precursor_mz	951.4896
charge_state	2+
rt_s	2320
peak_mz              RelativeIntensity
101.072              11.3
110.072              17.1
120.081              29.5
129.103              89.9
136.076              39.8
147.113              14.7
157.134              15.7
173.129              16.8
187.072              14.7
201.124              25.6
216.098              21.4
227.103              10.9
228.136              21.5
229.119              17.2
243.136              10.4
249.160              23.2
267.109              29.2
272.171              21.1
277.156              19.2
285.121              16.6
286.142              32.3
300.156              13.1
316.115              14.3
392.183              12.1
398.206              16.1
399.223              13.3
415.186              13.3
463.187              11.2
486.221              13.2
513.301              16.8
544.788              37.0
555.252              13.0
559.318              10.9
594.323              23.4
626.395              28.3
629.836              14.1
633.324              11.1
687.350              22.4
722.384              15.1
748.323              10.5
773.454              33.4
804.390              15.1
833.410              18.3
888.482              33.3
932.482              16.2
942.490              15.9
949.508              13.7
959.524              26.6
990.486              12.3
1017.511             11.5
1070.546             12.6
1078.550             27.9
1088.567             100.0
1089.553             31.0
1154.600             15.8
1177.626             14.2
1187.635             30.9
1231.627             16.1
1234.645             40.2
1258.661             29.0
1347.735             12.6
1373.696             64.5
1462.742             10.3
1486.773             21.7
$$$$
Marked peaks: 272.171 y2 +PR; 559.318 y5 +STV; 722.384 y6 +Y; 949.508 y8 +NI; 1078.550 y9 +E; 1177.626 y10 +V; 1234.645 y11 +G; 1347.735 y12 +L; 1462.742 y13 +D; 277.156 b2 +YL; 555.252 b4 +YD; 932.482 y8-NH3; 249.160 a2; 942.490 precursor-H2O++; 286.142 int. DLG; 392.183 int. LYD; 399.223 int. LGVE; 136.076 immonium Y
Top candidate: YLYDLGVENIYSTVPR (confidence 99%)
Mods: none | Formula: C88H132N20O27 | Calculated monoisotopic mass: 1900.9571 Da | Error: +4.0 ppm | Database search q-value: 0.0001 | From protein: Conserved hypothetical archaeal protein (MMP0409, Q6M062) | Order not fixed by the main ion series: Y1-L2, N9-I10, S12-V14, P15-R16

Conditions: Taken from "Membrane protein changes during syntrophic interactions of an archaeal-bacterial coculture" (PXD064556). The study covers Nitratidesulfovibrio vulgaris str. Hildenborough and Methanococcus maripaludis S2. Sample details: treatment: monoculture; material: whole cells; medium: CCMA medium, anaerobic, 37 °C; time: stationary phase. Digestion was done with trypsin. MS/MS on Orbitrap Exploris 480, fragmentation by HCD.